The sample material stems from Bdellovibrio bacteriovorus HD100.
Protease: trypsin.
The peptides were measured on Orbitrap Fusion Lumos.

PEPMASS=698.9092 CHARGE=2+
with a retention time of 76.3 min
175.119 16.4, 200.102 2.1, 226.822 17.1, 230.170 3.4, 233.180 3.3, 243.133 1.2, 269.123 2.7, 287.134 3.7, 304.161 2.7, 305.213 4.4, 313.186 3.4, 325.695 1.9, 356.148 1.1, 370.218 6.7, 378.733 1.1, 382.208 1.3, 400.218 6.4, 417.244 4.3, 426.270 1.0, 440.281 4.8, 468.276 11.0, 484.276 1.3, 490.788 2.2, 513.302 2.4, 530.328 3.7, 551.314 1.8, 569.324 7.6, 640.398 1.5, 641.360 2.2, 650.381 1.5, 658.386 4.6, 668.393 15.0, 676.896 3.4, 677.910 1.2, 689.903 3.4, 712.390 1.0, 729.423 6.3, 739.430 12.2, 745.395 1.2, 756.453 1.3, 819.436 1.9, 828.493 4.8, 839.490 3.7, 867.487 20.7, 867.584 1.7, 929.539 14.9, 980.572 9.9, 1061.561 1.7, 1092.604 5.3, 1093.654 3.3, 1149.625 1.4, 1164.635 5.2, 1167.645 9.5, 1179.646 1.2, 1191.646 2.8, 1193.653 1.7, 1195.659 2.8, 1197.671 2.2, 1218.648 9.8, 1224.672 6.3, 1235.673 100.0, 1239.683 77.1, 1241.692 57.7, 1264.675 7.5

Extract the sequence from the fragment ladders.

The precursor m/z of 698.9092 at charge 2+ translates to a neutral mass of 1395.804 Da.

From a start of water plus a proton (19.018), the y ions read from the C-terminal end:
y1 175.119: +156.101 = R
y2 304.161: +129.042 = E
y3 417.244: +113.083 = L/I
y4 530.328: +113.084 = L/I
y5 658.386: +128.058 = Q
y6 729.423: +71.037 = A
y7 828.493: +99.070 = V
y8 929.539: +101.046 = T
Last y -> MH+ (whole peptide): 467.27 = Y with the terminal +304.21

b ladder, starting at 1.007 for a proton, read from the N-terminus:
b1 468.276: +467.269 = Y with the terminal +304.21
b2 569.324: +101.048 = T
b3 668.393: +99.069 = V
b4 739.430: +71.037 = A
b5 867.487: +128.057 = Q
b6 980.572: +113.085 = L/I
b7 1093.654: +113.082 = L/I
Step from the final b ion to the whole peptide (MH+ - H2O): 285.15 = a gap that may be E + R, or V + W (this step gives no order)

Record: peptide (tmtpro)-YTVAQLLER, matched; mass 1395.805 Da, calculated. Caveat: nothing in these steps tells L from I.

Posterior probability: 99%
Peak identities: 175.12 = y1; 287.13 = y2-NH3; 304.16 = y2; 305.21 = tag ion; 313.19 = internal AQL; 400.22 = y3-NH3; 417.24 = y3; 426.27 = internal AQLL; 440.28 = a1; 468.28 = b1; 484.28 = internal QLLE; 513.30 = y4-NH3; 530.33 = y4; 551.31 = b2-H2O; 569.32 = b2; 640.40 = a3; 641.36 = y5-NH3; 650.38 = b3-H2O; 658.39 = y5; 668.39 = b3; 689.90 = prec-H2O^2+; 712.39 = y6-NH3; 729.42 = y6; 739.43 = b4; 828.49 = y7; 839.49 = a5; 867.49 = b5; 929.54 = y8; 980.57 = b6; 1093.65 = b7